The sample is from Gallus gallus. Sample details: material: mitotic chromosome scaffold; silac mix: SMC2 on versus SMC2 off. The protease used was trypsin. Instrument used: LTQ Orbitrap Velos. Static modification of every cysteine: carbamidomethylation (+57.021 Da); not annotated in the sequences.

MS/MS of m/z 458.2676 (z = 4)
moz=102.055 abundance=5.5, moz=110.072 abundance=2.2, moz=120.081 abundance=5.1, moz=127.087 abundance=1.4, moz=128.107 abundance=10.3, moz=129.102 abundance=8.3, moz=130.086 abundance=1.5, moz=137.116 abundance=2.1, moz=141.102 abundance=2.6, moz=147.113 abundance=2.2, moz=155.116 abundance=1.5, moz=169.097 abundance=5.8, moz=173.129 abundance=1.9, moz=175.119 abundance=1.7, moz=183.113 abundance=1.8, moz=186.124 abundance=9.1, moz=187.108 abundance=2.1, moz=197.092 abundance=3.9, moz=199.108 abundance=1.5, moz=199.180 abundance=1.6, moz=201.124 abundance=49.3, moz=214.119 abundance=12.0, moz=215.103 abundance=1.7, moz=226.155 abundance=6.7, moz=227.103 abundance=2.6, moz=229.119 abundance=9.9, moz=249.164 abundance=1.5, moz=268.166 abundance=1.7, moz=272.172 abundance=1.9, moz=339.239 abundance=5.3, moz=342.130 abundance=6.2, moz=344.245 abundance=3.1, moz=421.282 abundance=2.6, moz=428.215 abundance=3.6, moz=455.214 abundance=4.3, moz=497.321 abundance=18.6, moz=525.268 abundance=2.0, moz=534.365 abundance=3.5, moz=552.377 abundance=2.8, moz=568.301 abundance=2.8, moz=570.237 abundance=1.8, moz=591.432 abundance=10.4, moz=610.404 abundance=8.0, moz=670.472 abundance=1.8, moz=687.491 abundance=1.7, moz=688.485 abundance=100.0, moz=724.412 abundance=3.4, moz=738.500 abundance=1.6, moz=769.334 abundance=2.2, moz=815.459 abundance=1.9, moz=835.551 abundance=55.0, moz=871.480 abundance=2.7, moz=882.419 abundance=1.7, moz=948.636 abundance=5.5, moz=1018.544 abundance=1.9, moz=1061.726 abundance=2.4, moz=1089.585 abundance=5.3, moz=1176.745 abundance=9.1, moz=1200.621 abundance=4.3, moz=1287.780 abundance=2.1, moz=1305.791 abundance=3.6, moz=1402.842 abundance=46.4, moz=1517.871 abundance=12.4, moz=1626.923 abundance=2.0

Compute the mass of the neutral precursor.
The calculation (m/z − 1.00728) × 4 returns 1829.041 Da.

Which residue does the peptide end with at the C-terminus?
Arginine (R)

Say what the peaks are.
102.06 Imm-E; 175.12 y1; 186.12 a2; 187.11 VD-CO internal; 197.09 b2-NH3; 199.11 PE-CO internal; 201.12 DL-CO internal; 214.12 b2; 215.10 VD internal; 226.16 PK internal; 227.10 PE internal; 229.12 DL internal; 249.16 y4++; 272.17 y2; 339.24 IPK internal; 342.13 DPE internal; 428.22 b4; 455.21 PEDL internal; 497.32 y4; 525.27 b5; 568.30 PEDLI internal; 610.40 y5; 738.50 y6; 769.33 b7; 835.55 y7; 882.42 b8; 948.64 y8; 1061.73 y9; 1176.75 y10; 1287.78 y11-H2O; 1305.79 y11; 1402.84 y12; 1517.87 y13

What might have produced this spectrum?
VNVDPEDLIPKLPKPR (0.99)

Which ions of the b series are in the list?
b2, b4, b5, b7 and b8.